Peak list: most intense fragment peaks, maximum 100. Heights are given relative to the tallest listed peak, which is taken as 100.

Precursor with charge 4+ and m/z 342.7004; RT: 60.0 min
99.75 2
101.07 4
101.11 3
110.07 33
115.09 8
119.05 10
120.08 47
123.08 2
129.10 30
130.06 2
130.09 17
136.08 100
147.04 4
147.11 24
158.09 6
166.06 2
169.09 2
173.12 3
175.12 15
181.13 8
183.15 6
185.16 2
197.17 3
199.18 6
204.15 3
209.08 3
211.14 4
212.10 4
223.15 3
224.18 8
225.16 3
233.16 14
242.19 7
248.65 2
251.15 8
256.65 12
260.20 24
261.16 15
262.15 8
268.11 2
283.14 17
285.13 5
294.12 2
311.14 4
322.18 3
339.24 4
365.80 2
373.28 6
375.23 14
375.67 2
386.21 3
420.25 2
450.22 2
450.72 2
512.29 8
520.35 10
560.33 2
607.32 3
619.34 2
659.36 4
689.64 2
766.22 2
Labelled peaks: 175.12 y1, 262.15 y2, 375.23 y3, 512.29 y4, 256.65 y4(2+), 659.36 y5, 242.19 b2, 339.24 b3, 158.09 y1-NH3, 450.22 y7-NH3(2+), 224.18 b2-H2O, 225.16 b2-NH3, 101.11 a1, 101.07 immonium Q, 110.07 immonium H, 120.08 immonium F
Putative IDs:
* KLPIQEFHLSR - 0.99
Mods: none; Molecular formula: C63H102N18O16; Calculated mass: 1366.7721 Da; Cleavages seen: 7 of 10; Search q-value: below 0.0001; Taxon: Homo sapiens; Neutral mass: 1366.772 Da; Order taken from the database: K1-L2, I4-E6

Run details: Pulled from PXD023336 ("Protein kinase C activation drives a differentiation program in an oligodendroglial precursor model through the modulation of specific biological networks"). The sample material stems from Homo sapiens. Sample conditions: strain: MO3.13 oligodendroglial cell line; material: cells; treatment: untreated control; medium: DMEM high glucose with 10% FBS. The protein sample was treated with trypsin for digestion. Mass spectrometer: Q Exactive. Fragmentation method: HCD.